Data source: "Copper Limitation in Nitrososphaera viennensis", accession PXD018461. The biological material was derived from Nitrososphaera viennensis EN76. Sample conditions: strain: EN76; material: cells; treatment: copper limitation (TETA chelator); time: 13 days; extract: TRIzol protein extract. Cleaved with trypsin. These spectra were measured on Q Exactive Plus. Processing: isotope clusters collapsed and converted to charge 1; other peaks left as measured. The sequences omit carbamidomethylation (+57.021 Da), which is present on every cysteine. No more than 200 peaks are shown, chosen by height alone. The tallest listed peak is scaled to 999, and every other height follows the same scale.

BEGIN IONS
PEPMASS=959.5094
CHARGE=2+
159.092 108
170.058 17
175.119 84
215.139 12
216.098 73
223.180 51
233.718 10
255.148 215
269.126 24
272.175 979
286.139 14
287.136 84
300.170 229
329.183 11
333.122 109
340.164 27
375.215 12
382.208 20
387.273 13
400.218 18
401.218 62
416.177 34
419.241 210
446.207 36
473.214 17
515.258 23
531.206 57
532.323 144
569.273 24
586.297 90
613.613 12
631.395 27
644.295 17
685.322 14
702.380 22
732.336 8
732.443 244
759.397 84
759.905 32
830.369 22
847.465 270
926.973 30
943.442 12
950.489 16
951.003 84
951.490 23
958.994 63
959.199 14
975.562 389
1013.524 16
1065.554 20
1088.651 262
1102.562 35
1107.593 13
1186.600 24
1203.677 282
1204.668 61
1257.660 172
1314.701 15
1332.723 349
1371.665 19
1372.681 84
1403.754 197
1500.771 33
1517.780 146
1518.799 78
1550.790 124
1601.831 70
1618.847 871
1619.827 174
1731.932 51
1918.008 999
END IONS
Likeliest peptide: WITNAEDIKDTVLFPR (near certain)
Chemical formula: C88H136N22O26
Share of listed intensity explained: 83%
Bonds covered: 15 of 15
What each peak is:
| m/z | ion |
|---|---|
| 175.12 | y1 |
| 272.18 | y2 |
| 419.24 | y3 |
| 532.32 | y4 |
| 631.40 | y5 |
| 732.44 | y6 |
| 847.47 | y7 |
| 975.56 | y8 |
| 1088.65 | y9 |
| 1203.68 | y10 |
| 1332.72 | y11 |
| 1403.75 | y12 |
| 702.38 | y12²⁺ |
| 1517.78 | y13 |
| 759.40 | y13²⁺ |
| 1618.85 | y14 |
| 1731.93 | y15 |
| 300.17 | b2 |
| 401.22 | b3 |
| 515.26 | b4 |
| 586.30 | b5 |
| 830.37 | b7 |
| 943.44 | b8 |
| 255.15 | y2-NH3 |
| 1314.70 | y11-H2O |
| 1500.77 | y13-NH3 |
| 1601.83 | y14-NH3 |
| 569.27 | b5-NH3 |
| 685.32 | b12-NH3²⁺ |
| 950.49 | precursor-H2O²⁺ |
| 951.00 | precursor-NH3²⁺ |
| 1918.01 | precursor |
| 215.14 | internal IT |
| 216.10 | internal TN |
| 269.13 | internal TNA-H2O |
| 287.14 | internal TNA |
| 329.18 | internal ITN |
| 400.22 | internal ITNA |
| 416.18 | internal TNAE |
| 159.09 | imm W |
| 759.91 | y13²⁺ M+1 |